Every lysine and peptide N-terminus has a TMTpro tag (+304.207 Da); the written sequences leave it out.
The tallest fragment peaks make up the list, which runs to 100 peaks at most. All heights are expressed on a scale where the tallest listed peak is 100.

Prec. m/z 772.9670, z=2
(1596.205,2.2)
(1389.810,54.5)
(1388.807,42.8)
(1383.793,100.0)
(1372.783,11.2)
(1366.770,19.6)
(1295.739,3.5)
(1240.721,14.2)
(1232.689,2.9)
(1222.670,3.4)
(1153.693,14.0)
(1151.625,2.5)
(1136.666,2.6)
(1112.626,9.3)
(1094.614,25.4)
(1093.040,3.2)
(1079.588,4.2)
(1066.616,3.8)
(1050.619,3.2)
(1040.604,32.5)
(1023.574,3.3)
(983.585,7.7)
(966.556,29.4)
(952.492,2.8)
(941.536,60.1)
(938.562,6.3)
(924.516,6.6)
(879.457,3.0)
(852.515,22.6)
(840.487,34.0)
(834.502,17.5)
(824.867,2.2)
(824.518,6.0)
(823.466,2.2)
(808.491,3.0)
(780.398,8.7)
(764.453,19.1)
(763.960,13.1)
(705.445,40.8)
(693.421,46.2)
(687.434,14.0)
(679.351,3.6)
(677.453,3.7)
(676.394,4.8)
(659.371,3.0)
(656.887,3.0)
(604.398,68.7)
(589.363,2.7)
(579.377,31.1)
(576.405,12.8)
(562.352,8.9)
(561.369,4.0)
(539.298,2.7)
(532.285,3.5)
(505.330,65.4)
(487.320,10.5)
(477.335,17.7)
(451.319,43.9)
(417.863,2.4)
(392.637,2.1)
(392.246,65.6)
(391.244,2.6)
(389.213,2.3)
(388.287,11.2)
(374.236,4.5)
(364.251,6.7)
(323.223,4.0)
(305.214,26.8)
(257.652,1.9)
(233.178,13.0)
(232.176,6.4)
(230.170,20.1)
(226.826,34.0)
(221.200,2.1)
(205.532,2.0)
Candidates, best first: {"SIVTFNQK": "confident"}
Modifications: only the fixed ones; Chemical formula: C58[13C]14H119N13[15N]4O19; Monoisotopic mass: 1543.9219 Da; Explained intensity: 64%; Protein's organism: Bdellovibrio bacteriovorus
Annotated peaks: y1 451.319, y2 579.377, y3 693.421, y4 840.487, y5 941.536, y6 1040.604, y7 1153.693, b1 392.246, b2 505.330, b3 604.398, b4 705.445, b5 852.515, b6 966.556, b7 1094.614, y2-H2O 561.369, y2-NH3 562.352, y3-NH3 676.394, y4-NH3 823.466, y5-NH3 924.516, y6-NH3 1023.574, y7-NH3 1136.666, b2-H2O 487.320, b4-H2O 687.434, b5-H2O 834.502, a1 364.251, a2 477.335, a3 576.405, a4 677.453, a5 824.518, a6 938.562, a7 1066.616, precursor-H2O^2+ 763.960, precursor-NH3^2+ 764.453, intact tag 305.214

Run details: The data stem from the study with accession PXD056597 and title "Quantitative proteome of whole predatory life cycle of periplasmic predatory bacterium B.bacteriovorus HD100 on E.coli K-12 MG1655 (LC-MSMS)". The sample was obtained from Bdellovibrio bacteriovorus HD100. Sample conditions: strain: HD100 and K-12 MG1655; material: cell pellet; genotype: wild type; medium: Ca/HEPES buffer. Proteolysis was carried out with trypsin. Instrument: Orbitrap Fusion Lumos.